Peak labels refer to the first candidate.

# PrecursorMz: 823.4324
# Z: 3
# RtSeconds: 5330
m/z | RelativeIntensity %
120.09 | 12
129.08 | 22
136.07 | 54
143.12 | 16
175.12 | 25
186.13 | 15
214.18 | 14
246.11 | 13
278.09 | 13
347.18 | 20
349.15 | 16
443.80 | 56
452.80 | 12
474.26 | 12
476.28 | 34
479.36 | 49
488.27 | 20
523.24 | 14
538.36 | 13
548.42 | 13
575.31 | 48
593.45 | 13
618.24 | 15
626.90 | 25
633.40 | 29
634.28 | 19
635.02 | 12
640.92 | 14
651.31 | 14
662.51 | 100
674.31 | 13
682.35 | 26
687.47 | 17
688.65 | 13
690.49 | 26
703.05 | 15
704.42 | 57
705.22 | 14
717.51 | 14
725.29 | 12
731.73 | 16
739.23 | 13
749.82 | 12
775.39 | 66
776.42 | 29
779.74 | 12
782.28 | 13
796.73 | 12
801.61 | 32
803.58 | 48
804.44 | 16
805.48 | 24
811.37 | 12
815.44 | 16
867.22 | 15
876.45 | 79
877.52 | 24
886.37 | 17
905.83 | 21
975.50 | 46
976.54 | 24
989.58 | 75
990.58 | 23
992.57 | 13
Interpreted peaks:
* 175.12 = y1 +R
* 246.11 = y2 +A
* 347.18 = y3 +T
* 476.28 = y4 +E
* 575.31 = y5 +V
* 704.42 = y6 +E
* 775.39 = y7 +A
* 876.45 = y8 +T
* 989.58 = y9 +L
* 633.40 = b5
* 803.58 = b7 +GL
* 452.80 = b8++ +T
* 488.27 = b9++ +A
* 626.90 = b11++ +YN
* 662.51 = b12++ +A
* 129.08 = a1
* 975.50 = b9 or y19++
* 136.07 = imm(Y)
* 705.22 = y6 13C
* 776.42 = y7 13C
* 804.44 = b7 13C
* 877.52 = y8 13C
* 990.58 = y9 13C
Candidate sequences:
  RYEALGLTAYNAGVLTAEVETAR: 99%
PTMs: none
Calculated mass: 2467.2707 Da
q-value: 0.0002
Source protein: Aspartyl/glutamyl-tRNA(Asn/Gln) amidotransferase subunit B (gatB, A0ABU5LRN3)
Protein positions: 318-340
Observed mass: 2467.275 Da

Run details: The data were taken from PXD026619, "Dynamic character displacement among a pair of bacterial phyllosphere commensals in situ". The study covers Rhizobium sp. Leaf68 and Sphingomonas sp. Leaf257. Protein cleavage by trypsin. MS/MS on Orbitrap Fusion, fragmentation by HCD. Fragment m/z values are accurate only to about 0.5.